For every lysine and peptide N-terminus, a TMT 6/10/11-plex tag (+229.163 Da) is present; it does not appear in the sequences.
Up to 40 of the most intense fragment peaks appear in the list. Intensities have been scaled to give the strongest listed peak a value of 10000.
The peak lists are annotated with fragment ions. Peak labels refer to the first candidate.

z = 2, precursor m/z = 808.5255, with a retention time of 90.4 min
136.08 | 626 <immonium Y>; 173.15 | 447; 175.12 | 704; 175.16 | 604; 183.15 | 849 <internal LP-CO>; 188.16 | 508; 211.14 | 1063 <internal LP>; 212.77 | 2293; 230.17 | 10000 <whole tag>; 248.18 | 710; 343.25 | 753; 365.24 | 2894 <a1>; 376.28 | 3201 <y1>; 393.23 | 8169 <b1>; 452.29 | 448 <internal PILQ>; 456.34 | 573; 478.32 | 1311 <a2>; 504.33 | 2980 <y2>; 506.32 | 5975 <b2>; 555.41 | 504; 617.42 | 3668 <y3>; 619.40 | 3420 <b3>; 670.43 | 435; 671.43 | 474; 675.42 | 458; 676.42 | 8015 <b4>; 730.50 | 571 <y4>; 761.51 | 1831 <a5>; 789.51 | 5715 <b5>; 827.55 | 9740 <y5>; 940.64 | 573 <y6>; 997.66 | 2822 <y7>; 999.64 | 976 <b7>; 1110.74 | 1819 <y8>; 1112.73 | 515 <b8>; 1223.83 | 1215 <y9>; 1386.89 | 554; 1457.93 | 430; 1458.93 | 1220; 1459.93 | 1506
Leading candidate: YILGLPILQK
Match probability: 99%
Next best: none
Modifications: only the fixed ones
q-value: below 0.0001
Protein match: Nicotinamide-nucleotide adenylyltransferase (NMNAT3, F6WRJ5)

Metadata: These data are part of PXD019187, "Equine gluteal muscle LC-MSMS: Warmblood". The sample originates from Equus caballus. Conditions of this sample: strain: Warmblood; material: gluteus medius muscle; mixed groups: myofibrillar myopathy and control horses in one TMT10 set; extract: RIPA buffer protein extract, tryptic peptides. The proteins underwent trypsin digestion. Note that the instrument was Q Exactive HF.